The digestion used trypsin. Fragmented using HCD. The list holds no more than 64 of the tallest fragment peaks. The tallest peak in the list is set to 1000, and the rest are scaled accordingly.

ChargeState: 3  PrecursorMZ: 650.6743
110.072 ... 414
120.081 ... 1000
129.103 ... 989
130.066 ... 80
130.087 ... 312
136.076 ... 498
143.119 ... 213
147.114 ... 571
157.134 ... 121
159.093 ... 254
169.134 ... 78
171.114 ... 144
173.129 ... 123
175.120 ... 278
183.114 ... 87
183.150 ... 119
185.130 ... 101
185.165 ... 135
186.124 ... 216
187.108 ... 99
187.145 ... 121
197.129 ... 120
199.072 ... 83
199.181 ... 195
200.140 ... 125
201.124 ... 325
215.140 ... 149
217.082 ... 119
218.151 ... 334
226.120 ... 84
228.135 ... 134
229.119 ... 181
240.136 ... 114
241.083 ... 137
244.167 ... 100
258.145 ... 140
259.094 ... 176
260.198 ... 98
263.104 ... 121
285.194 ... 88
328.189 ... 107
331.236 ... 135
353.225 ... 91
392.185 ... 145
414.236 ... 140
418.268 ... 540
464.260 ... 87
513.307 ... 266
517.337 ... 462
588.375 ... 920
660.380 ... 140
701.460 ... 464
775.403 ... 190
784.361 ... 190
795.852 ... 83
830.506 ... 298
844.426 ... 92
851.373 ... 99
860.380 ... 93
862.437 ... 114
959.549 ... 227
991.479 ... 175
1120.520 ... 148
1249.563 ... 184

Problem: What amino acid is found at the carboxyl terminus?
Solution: K, that is, lysine.

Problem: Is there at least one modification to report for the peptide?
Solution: The answer is no.

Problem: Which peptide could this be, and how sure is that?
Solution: GKVEVFDSEEELAVSLAK
Reliability: high, 99%

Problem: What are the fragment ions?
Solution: 120.081 imm F, 129.103 y1-H2O+, 588.375 y6+, 147.114 y1+, 418.268 y4+, 701.460 y7+, 517.337 y5+, 218.151 y2+, 201.124 y2-NH3+, 130.087 y1-NH3+, 830.506 y8+, 513.307 b5+, 959.549 y9+, 186.124 b2+, 143.119 internal-AV-CO, 775.403 b7+, 1249.563 b11+, 229.119 internal-VE, 259.094 internal-EE, 991.479 b9+, 1120.520 b10+, 171.114 internal-AV, 414.236 b4+, 258.145 internal-AVS, 660.380 b6+, 241.083 internal-EE-H2O, 331.236 y3+, 200.140 y2-H2O+, 263.104 internal-FD, 157.134 internal-LA-CO, 217.082 internal-SE, 240.136 internal-AVS-H2O, 862.437 b8+, 328.189 internal-VEV, 185.130 internal-LA, 187.108 internal-VS, 844.426 b8-H2O+, 285.194 b3+, 199.072 internal-SE-H2O